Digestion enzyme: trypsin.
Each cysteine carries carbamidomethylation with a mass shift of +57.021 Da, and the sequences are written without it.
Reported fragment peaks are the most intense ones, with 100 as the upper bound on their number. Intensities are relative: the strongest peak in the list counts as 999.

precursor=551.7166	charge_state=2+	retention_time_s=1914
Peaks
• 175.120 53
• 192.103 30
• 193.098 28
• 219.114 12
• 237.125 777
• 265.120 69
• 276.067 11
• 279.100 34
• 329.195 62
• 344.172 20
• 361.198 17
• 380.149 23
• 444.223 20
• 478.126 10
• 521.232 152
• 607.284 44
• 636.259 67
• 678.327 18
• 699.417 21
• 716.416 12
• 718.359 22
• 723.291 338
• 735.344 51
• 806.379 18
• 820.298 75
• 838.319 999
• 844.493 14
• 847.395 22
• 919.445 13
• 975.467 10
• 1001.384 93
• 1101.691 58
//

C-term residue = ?
Arginine (R)

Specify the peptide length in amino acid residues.
Peptide length = 8 residues.

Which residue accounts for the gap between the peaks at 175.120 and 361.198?
The residue mass of tryptophan (W) is 186.079, which matches the gap of 186.078.

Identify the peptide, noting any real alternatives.
TYDSDCWR (almost certain)

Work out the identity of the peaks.
175.120 → y1
361.198 → y2
521.232 → y3
636.259 → y4
723.291 → y5
838.319 → y6
1001.384 → y7
265.120 → b2
380.149 → b3
344.172 → y2-NH3
237.125 → a2
276.067 → internal-DC
279.100 → internal-YD
478.126 → internal-DSDC

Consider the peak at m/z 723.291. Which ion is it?
m/z 723.291 is assigned as y5, that is, the last 5 residues (SDCWR), charge 1+.

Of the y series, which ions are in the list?
y1, y2, y3, y4, y5, y6 and y7.

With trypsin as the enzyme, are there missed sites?
Zero.

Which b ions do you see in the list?
b2 and b3.